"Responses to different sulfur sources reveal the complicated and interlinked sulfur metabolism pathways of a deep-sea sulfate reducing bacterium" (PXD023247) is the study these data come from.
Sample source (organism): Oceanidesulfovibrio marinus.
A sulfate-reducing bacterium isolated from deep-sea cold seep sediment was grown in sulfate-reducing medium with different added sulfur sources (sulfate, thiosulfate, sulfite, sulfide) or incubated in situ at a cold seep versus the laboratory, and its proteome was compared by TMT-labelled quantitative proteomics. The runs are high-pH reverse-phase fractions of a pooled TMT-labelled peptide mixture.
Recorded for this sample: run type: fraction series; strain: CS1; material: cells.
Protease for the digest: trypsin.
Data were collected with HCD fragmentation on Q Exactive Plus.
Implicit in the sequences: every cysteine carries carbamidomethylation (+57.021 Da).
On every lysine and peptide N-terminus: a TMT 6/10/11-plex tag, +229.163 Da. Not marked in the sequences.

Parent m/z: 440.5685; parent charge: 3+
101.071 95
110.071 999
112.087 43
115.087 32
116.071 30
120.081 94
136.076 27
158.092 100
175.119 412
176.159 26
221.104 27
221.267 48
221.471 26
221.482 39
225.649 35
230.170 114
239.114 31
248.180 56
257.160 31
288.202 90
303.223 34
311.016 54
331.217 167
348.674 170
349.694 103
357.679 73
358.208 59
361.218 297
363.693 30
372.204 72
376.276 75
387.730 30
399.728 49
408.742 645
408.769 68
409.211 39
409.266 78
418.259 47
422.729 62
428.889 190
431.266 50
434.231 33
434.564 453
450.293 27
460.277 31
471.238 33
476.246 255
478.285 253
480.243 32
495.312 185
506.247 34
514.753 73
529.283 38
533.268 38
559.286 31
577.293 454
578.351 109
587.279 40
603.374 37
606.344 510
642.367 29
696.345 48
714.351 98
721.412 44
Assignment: TFQHTDSVR
Estimated confidence: 0.99
Next best: none
Mods: only the fixed ones
Calculated monoisotopic mass: 1318.6833 Da
Cleavages seen: 7 of 8
Organism: Oceanidesulfovibrio marinus
Precursor neutral mass: 1318.684 Da
Residues whose order the peaks leave open: S7-V8
Fragment assignments:
y1: 175.119
y3: 361.218
y4: 476.246
y5: 577.293
y6: 714.351
y6++: 357.679
b1: 331.217
b2: 478.285
b3: 606.344
b4++: 372.204
b5++: 422.729
b6++: 480.243
y1-NH3: 158.092
y2-NH3: 257.160
y5-H2O: 559.286
y6-H2O: 696.345
y6-H2O++: 348.674
b2-H2O: 460.277
b4-NH3++: 363.693
b6-H2O++: 471.238
b7-H2O++: 514.753
a1: 303.223
a2: 450.293
a3: 578.351
prec-H2O+++: 434.564
internal HT-H2O: 221.104
internal HT: 239.114
Imm-Q: 101.071
Imm-H: 110.071
Imm-R-NH3: 112.087
Imm-F: 120.081
whole tag: 230.170